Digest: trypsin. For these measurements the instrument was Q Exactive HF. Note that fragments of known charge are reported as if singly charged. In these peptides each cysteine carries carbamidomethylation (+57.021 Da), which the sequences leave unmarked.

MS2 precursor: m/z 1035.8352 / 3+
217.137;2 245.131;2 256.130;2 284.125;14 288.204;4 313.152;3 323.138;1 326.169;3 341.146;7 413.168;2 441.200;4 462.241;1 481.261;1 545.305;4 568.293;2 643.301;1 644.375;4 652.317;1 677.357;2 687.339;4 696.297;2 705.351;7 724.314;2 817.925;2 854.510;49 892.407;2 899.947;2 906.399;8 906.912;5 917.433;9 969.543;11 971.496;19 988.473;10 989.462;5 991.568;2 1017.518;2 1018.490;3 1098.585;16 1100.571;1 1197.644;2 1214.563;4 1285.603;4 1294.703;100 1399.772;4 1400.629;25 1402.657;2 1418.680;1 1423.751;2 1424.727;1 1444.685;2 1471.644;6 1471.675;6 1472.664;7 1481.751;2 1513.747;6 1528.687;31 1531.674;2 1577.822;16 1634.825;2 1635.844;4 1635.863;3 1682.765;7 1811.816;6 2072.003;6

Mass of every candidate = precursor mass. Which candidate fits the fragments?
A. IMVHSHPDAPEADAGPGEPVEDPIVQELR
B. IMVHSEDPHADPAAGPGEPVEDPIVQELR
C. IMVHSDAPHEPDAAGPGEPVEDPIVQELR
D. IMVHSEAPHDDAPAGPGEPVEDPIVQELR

Chosen: A (IMVHSHPDAPEADAGPGEPVEDPIVQELR). Counting the matched b and y ions gives 27 for A, 21 for B, 23 for C and 21 for D.

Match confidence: very high
Peak annotations:
288.204	y2
545.305	y4
644.375	y5
854.510	y7
969.543	y8
1098.585	y9
1197.644	y10
1294.703	y11
1423.751	y12
1577.822	y14
1634.825	y15
817.925	y15²⁺
245.131	b2
481.261	b4
568.293	b5
705.351	b6
917.433	b8
988.473	b9
1214.563	b11
1285.603	b12
643.301	b12²⁺
1400.629	b13
1471.675	b14
1528.687	b15
1682.765	b17
1811.816	b18
906.399	b18²⁺
687.339	b6-H2O
217.137	a2
677.357	a6
284.125	int(PDA)
326.169	int(EPV)
341.146	int(DAGP)
413.168	int(DAPE)
441.200	int(PVED)